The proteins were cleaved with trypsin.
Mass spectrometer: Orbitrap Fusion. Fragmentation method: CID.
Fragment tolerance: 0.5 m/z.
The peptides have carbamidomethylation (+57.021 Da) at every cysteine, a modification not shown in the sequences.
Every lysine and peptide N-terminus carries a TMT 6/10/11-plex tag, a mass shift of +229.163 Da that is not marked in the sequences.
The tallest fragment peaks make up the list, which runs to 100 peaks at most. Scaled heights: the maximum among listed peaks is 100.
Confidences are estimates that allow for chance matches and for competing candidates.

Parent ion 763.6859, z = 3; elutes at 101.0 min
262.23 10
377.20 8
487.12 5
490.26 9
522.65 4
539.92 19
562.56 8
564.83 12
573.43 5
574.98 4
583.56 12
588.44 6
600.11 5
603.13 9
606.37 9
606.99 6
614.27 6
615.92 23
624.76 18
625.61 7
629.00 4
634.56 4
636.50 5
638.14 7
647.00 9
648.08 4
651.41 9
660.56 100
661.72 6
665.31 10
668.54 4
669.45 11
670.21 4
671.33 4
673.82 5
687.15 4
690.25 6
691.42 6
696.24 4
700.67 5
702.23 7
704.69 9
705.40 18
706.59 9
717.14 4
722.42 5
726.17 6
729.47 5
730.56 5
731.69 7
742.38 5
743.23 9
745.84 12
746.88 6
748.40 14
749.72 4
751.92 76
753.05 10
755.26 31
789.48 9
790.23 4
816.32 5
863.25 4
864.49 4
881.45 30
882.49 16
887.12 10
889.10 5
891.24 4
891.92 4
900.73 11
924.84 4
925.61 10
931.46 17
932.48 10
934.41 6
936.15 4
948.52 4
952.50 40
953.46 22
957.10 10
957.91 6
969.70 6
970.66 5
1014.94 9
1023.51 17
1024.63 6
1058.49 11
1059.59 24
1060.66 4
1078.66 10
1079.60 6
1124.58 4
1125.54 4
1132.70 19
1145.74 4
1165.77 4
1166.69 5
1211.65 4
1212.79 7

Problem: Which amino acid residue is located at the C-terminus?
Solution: That is arginine (R).

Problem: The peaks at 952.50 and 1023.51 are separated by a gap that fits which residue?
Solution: The residue mass of alanine (A) is 71.04, which matches the gap of 71.01.

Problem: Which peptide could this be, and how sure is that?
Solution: AAIEDSDFSTAADEM[Oxidation]LDSR
Assignment confidence: almost certain, 99%

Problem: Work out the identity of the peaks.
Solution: 262.23 [y2], 377.20 [y3], 490.26 [y4], 583.56 [b9^2+], 606.37 [y11^2+], 660.56 [b11-H2O^2+], 669.45 [b11^2+], 729.47 [b5], 748.40 [y6-H2O], 881.45 [y7], 882.49 [y7 iso1], 900.73 [b15^2+], 931.46 [b7], 932.48 [b7 iso1], 952.50 [y8], 953.46 [y8 iso1], 957.10 [b16^2+], 1023.51 [y9], 1024.63 [y9 iso1], 1078.66 [b8], 1079.60 [b8 iso1], 1124.58 [y10], 1165.77 [b9], 1211.65 [y11]

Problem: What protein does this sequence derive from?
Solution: Glycoside hydrolase family 24 (PAPYR_7221, A0ABQ8UDF7), residues 151 to 169.

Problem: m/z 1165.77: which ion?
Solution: Identity of m/z 1165.77: b9 - the first 9 residues (AAIEDSDFS), charge 1+.